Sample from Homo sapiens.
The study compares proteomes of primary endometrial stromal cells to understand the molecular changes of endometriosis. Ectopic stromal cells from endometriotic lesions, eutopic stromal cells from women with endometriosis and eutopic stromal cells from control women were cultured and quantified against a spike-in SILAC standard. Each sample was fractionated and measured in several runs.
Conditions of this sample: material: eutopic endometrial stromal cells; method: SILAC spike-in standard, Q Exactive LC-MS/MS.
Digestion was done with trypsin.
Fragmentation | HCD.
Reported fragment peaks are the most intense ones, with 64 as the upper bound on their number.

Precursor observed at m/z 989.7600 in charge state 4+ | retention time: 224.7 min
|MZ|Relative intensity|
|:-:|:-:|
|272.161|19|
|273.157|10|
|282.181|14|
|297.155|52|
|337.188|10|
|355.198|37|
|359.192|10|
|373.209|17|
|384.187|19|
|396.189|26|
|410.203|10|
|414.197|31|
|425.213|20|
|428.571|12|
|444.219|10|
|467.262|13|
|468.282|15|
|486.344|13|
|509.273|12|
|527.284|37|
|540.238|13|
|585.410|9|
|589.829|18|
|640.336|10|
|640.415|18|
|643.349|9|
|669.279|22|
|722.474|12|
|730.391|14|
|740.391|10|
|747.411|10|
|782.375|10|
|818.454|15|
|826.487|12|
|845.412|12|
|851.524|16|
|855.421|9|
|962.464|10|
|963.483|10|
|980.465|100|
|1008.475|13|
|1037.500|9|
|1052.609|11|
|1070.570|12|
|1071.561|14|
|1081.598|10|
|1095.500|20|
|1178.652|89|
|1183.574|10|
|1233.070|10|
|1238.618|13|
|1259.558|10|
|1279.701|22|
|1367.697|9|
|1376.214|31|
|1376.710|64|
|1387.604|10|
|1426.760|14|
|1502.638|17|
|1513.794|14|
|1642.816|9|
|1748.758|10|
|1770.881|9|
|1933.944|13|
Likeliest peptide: LSVSSALYSPAQPSLQALHAYQESFTPTEEHVLVVR picked at isotope +1
Confidence: 65%
Not ruled out: LSVSSALYSPAQPSLQ(+0.98)ALHAYQESFTPTEEHVLVVR (prob. 15%); LSVSSALYSPAQ(+0.98)PSLQALHAYQESFTPTEEHVLVVR (prob. 5%)
Species: Homo sapiens; Measured neutral mass: 3955.011 Da (M+1 peak)
Peak assignments (top candidate): 272.16 = internal SAL | 282.18 = b3-H2O | 297.16 = internal PAQ | 359.19 = internal SSAL | 384.19 = internal SPAQ | 486.34 = y4 | 527.28 = b6-H2O | 585.41 = y5 | 589.83 = y10++ | 722.47 = y6 | 851.52 = y7 | 1081.60 = y9 | 1178.65 = y10 | 1279.70 = y11 | 1367.70 = y24-NH3++ | 1376.21 = y24++ | 1376.71 = y24++ M+1 | 1426.76 = y12 | 1513.79 = y13 | 1642.82 = y14 | 1770.88 = y15 | 1933.94 = y16